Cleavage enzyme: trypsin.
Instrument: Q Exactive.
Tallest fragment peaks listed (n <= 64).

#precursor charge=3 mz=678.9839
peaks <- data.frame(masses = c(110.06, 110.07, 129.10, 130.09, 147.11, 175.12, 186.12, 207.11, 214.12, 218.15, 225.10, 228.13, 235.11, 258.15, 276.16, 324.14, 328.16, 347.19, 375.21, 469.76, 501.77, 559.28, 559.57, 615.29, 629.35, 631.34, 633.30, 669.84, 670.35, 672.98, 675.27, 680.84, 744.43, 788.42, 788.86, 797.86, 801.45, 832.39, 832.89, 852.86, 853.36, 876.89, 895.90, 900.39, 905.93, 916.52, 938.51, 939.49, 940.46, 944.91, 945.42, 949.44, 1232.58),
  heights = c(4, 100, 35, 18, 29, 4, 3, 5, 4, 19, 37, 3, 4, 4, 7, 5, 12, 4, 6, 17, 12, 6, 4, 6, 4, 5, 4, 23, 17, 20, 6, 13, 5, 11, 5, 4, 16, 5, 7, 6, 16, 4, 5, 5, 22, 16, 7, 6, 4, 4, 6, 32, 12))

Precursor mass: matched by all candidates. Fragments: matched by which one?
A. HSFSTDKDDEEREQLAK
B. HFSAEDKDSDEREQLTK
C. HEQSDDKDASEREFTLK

Candidate A.

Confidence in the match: 99%
Peak assignments:
imm. H 110.07
y1-H2O 129.10
y1-NH3 130.09
y1 147.11
int. SF-CO 207.11
y2 218.15
b2 225.10
int. SF 235.11
y8^2+ 501.77
y9^2+ 559.28
y16^3+ 633.30
precursor-H2O^3+ 672.98
b6 675.27
y11^2+ 680.84
y6 744.43
y14^2+ 832.39
b14^2+ 852.86
b8-H2O 900.39
y15^2+ 905.93
b16^2+ 944.91
b16^2+ iso1 945.42
y16^2+ 949.44
y10 1232.58